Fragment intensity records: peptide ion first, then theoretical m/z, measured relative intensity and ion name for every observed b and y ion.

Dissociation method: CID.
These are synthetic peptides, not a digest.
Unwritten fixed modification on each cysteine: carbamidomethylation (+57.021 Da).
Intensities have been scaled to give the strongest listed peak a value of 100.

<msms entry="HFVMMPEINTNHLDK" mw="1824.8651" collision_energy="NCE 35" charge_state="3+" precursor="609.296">
<productMz>258.13 262.14 285.13 364.19 372.17 375.22 384.20 421.21 436.69 477.75 493.24 512.28 515.24 542.28 550.26 590.80 600.78 626.33 646.28 656.32 657.80 721.84 726.33 727.37 743.34 771.38 782.87 840.39 841.42 844.91 872.38 954.50 985.46 1083.54 1099.51 1180.60 1311.64</productMz>
<rel>7 13 28 7 7 7 7 11 10 38 10 13 28 18 7 61 74 16 61 21 5 25 15 26 5 75 30 38 57 100 66 15 11 3 3 15 2</rel>
<label>"b4^2" "y2" "b2" "y6^2" "b6^2" "y3" "b3" "y7^2" "b7^2" "y8^2" "b8^2" "y4" "b4" "y9^2" "b9^2" "y10^2" "b10^2" "y5" "b5" "y11^2" "b11^2" "y12^2" "b12^2" "y6" "b6" "y13^2" "b13^2" "b14^2" "y7" "y14^2" "b7" "y8" "b8" "y9" "b9" "y10" "y11"</label>
</msms>

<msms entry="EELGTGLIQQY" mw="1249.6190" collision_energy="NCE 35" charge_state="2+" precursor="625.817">
<productMz>182.08 259.09 310.14 372.18 429.20 438.20 530.25 551.28 587.27 664.37 700.35 721.39 813.44 822.44 879.46 941.49 992.54 1069.55</productMz>
<rel>17 10 43 14 5 81 31 78 14 16 62 55 100 14 41 60 3 60</rel>
<label>"y1" "b2" "y2" "b3" "b4" "y3" "b5" "y4" "b6" "y5" "b7" "y6" "b8" "y7" "y8" "b9" "y9" "b10"</label>
</msms>

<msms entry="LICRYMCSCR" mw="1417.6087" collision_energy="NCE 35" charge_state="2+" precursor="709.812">
<productMz>227.18 335.15 353.69 357.13 387.21 419.21 422.18 438.66 499.22 516.71 542.74 543.31 582.21 596.73 622.76 653.27 713.25 837.41 876.32 997.44 1084.47 1244.50</productMz>
<rel>4 11 4 4 9 4 17 4 9 15 11 30 45 38 11 28 9 45 100 23 30 38</rel>
<label>"b2" "y2" "b5^2" "y5^2" "b3" "b6^2" "y3" "y6^2" "b7^2" "y7^2" "b8^2" "b4" "y4" "y8^2" "b9^2" "y9^2" "y5" "b6" "y6" "b7" "b8" "b9"</label>
</msms>

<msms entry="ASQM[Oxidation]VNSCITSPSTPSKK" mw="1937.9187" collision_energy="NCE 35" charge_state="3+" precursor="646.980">
<productMz>287.14 362.24 372.72 416.23 434.17 459.29 466.76 523.30 533.24 560.34 603.31 703.85 744.43 753.39 826.90 831.46 890.93 894.34 932.50 934.45 1007.43 1045.59 1195.51</productMz>
<rel>1 2 17 13 7 10 12 4 7 3 6 70 27 63 100 10 40 3 19 6 2 3 1</rel>
<label>"b3" "y3" "y7^2" "y8^2" "b4" "y4" "y9^2" "y10^2" "b5" "y5" "y11^2" "y13^2" "y7" "y14^2" "y15^2" "y8" "y16^2" "b8" "y9" "y17^2" "b9" "y10" "b11"</label>
</msms>

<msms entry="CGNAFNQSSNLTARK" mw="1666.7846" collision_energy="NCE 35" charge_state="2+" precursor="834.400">
<productMz>303.21 332.10 374.25 395.23 403.14 438.75 475.30 502.78 550.21 559.80 588.38 633.33 664.25 668.85 702.43 725.87 754.38 761.35 789.46 792.31 876.49 879.34 966.37 1004.55 1080.42 1118.59 1193.50 1265.66 1336.70 1365.59 1521.69</productMz>
<rel>9 24 18 3 27 3 27 12 21 15 18 12 12 33 30 33 36 33 76 24 82 6 15 55 9 100 12 76 18 6 6</rel>
<label>"y2" "b3" "y3" "y7^2" "b4" "y8^2" "y4" "y9^2" "b5" "y10^2" "y5" "y11^2" "b6" "y12^2" "y6" "y13^2" "y14^2" "b14^2" "y7" "b7" "y8" "b8" "b9" "y9" "b10" "y10" "b11" "y11" "y12" "b13" "b14"</label>
</msms>

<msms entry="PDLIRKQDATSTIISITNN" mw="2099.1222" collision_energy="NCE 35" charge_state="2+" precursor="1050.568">
<productMz>326.17 348.15 439.26 461.24 548.27 569.81 595.36 613.33 661.35 663.85 720.40 723.45 753.39 774.44 776.94 820.45 831.44 851.51 875.48 877.00 887.99 927.52 944.53 962.52 966.54 984.54 1002.04 1037.57 1134.60 1138.62 1225.65 1326.70 1377.69 1439.79 1505.78 1552.87 1639.90 1661.88 1752.99</productMz>
<rel>6 6 3 3 10 7 11 1 7 4 14 12 4 4 29 23 6 14 6 41 52 37 73 26 91 100 19 11 10 22 8 11 3 41 8 77 4 1 8</rel>
<label>"b3" "y3" "b4" "y4" "y5" "b10^2" "b5" "b11^2" "y6" "b12^2" "b13^2" "b6" "y14^2" "y7" "b14^2" "b15^2" "y15^2" "b7" "y8" "b16^2" "y16^2" "b17^2" "y17^2" "y9" "b8" "b18^2" "y18^2" "b9" "y11" "b10" "b11" "b12" "y13" "b13" "y14" "b14" "b15" "y15" "b16"</label>
</msms>

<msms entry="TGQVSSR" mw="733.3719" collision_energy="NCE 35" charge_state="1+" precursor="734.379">
<productMz>262.15 287.14 349.18 386.20 448.25 473.24 560.27 576.31 633.33</productMz>
<rel>12 100 18 62 25 23 15 22 17</rel>
<label>"y2" "b3" "y3" "b4" "y4" "b5" "b6" "y5" "y6"</label>
</msms>